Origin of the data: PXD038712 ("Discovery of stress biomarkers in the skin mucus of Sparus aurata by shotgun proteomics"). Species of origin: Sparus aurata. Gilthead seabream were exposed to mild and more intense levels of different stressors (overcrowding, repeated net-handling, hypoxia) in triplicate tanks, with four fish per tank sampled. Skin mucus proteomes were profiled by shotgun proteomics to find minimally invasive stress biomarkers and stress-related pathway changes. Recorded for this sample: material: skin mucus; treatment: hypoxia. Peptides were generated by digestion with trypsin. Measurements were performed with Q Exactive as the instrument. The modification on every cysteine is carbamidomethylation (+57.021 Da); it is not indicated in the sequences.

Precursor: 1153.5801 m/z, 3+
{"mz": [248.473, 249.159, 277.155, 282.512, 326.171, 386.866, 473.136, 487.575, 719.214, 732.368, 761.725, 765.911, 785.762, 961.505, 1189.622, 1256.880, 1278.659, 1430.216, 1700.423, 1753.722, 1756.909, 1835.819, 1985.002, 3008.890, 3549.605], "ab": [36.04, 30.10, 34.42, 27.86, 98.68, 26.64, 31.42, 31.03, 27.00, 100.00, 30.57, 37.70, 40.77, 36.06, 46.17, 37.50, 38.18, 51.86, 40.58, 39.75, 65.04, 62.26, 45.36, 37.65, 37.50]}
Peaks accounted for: {"y6": 732.37, "y8": 961.51, "y10": 1189.62, "y13^2": 765.91, "y15": 1756.91, "y17": 1985.00, "b2": 277.16, "a2": 249.16, "int(PEV)": 326.17}
Top candidate: YLPEVMGDGLASQINNPEVEIDITKPDMTIR [60%]; alternatively none of these [40%]
Neutral mass: 3457.718 Da